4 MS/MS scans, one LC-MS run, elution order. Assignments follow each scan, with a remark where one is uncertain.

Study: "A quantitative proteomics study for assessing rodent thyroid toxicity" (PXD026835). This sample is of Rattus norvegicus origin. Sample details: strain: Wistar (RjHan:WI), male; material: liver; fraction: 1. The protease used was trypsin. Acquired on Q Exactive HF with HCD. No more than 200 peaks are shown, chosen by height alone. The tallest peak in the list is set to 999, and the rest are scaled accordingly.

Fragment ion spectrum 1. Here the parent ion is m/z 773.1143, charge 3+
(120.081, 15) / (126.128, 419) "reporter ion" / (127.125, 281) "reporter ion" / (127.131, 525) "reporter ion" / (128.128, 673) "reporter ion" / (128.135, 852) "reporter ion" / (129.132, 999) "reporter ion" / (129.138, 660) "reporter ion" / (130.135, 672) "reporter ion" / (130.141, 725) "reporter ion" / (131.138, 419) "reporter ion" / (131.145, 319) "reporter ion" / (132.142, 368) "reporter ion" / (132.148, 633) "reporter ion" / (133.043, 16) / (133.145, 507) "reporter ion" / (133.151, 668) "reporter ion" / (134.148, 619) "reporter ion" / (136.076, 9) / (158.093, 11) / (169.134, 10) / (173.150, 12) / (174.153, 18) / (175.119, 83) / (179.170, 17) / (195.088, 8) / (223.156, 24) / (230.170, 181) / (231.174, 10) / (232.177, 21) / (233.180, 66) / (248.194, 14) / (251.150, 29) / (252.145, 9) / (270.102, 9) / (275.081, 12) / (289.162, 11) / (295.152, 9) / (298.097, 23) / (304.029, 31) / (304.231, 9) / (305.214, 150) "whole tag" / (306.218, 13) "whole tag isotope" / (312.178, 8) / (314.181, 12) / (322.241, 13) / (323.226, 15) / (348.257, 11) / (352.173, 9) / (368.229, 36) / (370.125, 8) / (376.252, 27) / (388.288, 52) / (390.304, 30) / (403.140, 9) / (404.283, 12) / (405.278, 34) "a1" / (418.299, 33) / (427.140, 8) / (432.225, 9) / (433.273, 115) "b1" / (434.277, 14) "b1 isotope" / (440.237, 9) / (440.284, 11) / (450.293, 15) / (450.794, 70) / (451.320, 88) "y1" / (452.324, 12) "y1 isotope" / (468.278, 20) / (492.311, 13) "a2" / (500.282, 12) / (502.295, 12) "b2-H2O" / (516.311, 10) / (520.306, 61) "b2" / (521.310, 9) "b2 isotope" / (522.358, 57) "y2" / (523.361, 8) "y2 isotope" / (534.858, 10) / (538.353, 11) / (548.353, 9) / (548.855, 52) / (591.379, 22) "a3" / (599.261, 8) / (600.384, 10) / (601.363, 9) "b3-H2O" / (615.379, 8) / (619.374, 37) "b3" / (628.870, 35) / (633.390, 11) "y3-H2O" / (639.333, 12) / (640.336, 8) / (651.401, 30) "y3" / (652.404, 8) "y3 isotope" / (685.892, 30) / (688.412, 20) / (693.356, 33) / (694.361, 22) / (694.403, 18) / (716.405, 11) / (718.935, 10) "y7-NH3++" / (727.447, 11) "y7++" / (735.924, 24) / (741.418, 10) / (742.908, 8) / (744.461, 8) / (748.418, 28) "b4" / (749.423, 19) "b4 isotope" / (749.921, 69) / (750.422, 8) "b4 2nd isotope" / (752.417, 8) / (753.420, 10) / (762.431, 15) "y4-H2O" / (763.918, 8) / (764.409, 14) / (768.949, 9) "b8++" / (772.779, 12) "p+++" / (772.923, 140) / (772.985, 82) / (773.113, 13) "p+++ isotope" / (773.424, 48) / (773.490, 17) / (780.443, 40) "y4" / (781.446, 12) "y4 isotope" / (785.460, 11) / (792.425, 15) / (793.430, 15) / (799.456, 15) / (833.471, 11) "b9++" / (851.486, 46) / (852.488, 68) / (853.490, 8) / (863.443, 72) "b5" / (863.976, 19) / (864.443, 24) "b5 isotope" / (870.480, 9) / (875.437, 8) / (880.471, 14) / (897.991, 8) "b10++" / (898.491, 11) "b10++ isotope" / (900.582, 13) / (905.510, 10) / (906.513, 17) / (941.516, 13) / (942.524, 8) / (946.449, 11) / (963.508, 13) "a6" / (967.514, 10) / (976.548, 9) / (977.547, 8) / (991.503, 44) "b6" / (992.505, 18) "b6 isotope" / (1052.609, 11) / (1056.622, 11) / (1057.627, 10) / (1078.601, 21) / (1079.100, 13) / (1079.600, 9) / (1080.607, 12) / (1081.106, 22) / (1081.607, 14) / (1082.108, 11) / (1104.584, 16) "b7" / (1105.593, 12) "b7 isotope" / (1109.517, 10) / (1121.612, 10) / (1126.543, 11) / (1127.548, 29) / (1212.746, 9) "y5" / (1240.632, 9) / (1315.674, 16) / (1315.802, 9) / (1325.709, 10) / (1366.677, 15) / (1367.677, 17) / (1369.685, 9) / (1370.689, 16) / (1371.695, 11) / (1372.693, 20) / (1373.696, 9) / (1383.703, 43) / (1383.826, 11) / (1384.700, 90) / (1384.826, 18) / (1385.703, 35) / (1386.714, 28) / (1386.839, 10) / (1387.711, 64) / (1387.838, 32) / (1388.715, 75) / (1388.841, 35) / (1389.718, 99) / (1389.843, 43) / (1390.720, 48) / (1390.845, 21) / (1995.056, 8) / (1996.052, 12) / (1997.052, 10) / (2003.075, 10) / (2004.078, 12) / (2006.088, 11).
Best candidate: [TMTpro]-QSVEDQIK[TMTpro]EEAK[TMTpro] selected as M+1 (firm)

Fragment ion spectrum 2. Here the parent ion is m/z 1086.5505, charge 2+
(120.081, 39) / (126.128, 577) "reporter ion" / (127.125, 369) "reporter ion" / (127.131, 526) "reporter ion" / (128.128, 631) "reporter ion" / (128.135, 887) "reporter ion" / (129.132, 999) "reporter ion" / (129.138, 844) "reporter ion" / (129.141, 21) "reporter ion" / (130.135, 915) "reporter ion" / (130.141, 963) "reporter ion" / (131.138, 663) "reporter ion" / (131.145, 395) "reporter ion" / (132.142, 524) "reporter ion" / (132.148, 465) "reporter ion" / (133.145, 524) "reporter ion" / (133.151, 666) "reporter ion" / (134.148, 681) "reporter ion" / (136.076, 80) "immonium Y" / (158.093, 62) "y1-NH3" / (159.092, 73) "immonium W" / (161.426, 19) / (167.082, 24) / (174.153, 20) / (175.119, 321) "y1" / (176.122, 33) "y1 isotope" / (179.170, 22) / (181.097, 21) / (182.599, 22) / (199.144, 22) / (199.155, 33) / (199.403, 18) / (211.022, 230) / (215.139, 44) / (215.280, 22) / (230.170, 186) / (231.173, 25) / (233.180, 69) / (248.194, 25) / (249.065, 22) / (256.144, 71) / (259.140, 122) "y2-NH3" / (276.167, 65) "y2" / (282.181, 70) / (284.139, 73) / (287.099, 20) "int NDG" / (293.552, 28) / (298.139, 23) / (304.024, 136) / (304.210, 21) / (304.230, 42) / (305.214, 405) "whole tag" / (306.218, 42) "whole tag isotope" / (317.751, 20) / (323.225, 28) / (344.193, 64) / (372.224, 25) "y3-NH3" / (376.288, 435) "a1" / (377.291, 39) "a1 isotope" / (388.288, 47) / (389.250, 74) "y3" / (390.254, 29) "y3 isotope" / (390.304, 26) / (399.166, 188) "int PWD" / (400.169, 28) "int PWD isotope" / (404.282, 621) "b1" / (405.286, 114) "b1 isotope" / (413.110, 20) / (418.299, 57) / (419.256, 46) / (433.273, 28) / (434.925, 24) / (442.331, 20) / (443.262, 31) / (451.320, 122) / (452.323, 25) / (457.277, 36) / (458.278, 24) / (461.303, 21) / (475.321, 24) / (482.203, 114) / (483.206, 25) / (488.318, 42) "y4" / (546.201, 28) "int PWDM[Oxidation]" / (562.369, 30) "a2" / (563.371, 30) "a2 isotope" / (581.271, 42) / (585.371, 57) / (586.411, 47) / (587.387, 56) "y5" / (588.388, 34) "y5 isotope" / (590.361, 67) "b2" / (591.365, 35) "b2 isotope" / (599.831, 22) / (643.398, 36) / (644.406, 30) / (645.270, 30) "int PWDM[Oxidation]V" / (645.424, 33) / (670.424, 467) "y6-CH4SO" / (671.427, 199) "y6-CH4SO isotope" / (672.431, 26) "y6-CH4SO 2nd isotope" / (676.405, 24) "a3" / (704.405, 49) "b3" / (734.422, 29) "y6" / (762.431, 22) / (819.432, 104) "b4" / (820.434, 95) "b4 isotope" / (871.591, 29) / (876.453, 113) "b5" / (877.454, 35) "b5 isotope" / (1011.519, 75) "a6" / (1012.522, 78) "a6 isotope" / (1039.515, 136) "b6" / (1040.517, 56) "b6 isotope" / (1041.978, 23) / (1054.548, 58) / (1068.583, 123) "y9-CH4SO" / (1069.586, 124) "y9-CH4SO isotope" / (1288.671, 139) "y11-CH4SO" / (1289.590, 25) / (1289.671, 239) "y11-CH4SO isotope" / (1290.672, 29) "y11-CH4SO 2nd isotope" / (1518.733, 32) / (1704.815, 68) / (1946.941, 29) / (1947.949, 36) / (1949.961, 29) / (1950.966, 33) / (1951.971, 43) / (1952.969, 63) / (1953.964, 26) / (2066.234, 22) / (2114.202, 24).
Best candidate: [TMTpro]-VWNDGYPWDM[Oxidation]VVITR selected as M+1 (firm)

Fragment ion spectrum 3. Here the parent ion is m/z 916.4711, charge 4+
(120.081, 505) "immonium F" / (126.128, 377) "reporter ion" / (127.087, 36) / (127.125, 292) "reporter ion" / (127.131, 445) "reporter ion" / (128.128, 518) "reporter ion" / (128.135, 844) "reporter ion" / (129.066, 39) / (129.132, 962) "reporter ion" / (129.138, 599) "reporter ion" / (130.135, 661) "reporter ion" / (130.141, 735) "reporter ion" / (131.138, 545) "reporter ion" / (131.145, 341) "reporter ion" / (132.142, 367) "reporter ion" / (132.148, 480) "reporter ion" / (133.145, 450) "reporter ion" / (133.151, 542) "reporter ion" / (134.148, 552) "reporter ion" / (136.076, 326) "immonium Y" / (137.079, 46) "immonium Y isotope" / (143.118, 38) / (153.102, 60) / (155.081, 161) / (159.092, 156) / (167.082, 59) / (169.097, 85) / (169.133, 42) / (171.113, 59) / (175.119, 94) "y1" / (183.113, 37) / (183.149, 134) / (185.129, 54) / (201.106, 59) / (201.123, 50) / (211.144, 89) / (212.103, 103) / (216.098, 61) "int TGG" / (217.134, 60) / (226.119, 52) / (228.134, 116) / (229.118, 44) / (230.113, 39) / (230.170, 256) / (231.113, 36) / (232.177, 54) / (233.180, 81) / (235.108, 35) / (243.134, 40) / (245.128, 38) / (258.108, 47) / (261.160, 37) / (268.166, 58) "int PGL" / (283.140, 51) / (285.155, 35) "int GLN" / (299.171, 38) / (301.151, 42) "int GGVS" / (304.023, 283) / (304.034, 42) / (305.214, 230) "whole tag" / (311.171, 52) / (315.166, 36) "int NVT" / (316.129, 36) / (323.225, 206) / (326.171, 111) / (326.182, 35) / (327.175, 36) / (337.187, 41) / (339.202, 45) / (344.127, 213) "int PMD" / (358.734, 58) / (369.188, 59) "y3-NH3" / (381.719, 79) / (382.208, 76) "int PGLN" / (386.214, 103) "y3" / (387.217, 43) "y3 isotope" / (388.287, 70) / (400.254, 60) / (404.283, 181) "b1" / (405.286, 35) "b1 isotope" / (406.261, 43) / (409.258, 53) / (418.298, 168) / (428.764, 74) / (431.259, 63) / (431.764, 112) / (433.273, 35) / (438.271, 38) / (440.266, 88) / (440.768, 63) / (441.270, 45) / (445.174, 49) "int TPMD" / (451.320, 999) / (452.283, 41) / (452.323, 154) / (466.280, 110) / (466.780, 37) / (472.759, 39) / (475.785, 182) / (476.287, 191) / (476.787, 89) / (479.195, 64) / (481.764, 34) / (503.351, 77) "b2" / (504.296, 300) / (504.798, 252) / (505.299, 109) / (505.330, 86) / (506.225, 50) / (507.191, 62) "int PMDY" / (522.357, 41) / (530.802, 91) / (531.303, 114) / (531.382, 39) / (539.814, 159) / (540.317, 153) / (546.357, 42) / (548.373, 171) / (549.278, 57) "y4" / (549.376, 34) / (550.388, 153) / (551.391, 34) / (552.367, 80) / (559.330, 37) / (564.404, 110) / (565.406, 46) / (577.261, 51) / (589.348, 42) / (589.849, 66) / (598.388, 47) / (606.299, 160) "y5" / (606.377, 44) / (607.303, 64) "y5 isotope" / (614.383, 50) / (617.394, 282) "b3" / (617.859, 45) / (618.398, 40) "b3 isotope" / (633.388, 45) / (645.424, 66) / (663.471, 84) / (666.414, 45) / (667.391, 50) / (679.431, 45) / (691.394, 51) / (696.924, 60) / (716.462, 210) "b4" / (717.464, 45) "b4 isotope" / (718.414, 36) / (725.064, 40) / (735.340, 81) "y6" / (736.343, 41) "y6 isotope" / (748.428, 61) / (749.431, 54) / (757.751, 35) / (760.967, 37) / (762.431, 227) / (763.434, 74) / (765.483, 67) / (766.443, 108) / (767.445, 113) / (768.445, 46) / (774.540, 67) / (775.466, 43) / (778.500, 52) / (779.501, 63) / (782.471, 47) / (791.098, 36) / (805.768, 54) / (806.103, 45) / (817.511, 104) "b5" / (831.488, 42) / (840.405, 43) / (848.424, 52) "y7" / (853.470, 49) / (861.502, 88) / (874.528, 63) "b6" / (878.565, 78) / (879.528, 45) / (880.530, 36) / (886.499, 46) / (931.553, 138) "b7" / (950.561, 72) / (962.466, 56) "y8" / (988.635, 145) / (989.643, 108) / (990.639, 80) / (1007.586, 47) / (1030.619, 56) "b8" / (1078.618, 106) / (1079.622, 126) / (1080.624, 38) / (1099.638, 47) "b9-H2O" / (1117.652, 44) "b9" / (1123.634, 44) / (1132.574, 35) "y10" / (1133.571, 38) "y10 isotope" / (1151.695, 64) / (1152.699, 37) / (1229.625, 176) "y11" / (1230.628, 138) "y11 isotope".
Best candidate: [TMTpro]-VVNVTGGVSFLN[Deamidated]SVTPMDYFPGLNLEGYPNR selected as M+1 (fair) or [TMTpro]-VVNVTGGVSFLNSVTPMDYFPGLNLEGYPNR selected as M+2 (speculative)

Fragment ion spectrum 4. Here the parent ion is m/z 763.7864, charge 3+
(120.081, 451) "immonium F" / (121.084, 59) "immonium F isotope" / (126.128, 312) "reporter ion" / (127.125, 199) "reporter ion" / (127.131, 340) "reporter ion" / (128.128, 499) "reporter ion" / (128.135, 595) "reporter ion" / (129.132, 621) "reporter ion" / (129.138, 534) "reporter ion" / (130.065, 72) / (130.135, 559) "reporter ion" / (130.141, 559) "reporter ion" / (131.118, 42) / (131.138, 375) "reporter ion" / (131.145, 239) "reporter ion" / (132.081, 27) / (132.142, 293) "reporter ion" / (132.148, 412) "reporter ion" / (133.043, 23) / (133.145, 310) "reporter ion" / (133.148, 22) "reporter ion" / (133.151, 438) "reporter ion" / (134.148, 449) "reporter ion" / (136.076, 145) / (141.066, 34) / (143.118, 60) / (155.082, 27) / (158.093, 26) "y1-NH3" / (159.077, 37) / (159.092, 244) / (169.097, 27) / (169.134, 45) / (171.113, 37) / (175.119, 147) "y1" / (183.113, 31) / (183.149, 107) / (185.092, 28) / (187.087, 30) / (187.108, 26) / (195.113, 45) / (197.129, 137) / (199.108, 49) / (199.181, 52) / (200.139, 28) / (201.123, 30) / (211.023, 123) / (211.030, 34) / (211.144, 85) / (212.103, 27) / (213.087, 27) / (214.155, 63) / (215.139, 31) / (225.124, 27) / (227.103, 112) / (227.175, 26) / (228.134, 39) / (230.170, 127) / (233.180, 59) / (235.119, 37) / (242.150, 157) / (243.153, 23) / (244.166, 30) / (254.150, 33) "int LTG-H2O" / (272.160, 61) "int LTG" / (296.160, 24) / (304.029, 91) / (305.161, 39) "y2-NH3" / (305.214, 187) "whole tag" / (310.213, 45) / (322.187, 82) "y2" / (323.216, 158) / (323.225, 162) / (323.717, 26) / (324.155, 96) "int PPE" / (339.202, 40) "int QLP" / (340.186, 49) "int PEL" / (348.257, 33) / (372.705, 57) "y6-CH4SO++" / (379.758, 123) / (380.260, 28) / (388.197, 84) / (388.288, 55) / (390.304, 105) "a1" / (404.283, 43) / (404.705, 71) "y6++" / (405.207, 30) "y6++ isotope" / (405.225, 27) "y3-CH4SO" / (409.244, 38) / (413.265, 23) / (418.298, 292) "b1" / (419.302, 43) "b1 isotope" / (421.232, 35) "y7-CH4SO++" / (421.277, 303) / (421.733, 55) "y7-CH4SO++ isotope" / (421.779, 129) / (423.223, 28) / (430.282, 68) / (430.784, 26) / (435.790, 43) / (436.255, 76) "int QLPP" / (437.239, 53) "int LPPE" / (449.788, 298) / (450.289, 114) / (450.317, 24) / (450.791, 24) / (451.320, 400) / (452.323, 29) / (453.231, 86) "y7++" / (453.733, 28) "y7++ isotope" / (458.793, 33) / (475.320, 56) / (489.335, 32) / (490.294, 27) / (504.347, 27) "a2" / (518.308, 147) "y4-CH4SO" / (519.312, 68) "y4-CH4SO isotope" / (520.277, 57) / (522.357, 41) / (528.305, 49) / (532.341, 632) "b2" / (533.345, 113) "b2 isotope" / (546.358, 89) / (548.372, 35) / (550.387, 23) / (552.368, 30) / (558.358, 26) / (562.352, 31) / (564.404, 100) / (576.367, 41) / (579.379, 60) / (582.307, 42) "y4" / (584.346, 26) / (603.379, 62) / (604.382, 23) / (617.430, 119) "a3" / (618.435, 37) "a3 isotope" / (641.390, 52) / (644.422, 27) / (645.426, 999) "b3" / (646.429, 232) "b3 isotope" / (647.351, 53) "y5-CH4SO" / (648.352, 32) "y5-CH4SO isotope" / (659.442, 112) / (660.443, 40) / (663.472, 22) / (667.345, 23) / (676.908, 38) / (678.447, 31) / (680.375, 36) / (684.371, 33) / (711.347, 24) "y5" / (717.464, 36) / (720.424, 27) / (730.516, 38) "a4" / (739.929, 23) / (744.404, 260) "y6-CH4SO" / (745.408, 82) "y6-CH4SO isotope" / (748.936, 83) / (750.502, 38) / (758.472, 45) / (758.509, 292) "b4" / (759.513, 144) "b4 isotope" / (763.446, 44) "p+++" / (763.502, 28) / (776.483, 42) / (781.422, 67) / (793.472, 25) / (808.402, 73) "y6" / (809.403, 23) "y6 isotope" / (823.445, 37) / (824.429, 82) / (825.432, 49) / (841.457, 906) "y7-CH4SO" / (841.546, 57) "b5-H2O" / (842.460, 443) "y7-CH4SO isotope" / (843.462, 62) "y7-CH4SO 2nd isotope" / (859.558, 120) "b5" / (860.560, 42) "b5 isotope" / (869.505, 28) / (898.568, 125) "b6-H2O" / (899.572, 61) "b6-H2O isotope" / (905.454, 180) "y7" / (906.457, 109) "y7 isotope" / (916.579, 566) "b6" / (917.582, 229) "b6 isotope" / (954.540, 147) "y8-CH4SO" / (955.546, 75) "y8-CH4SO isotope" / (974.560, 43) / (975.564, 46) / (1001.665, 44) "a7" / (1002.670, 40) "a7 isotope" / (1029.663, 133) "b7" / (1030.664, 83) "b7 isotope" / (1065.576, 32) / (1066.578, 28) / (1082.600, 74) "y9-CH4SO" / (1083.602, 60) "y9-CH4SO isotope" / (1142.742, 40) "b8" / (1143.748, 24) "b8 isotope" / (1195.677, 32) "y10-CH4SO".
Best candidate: [TMTpro]-LNLLTGLLQLPPELM[Oxidation]FR selected as M+1 (firm)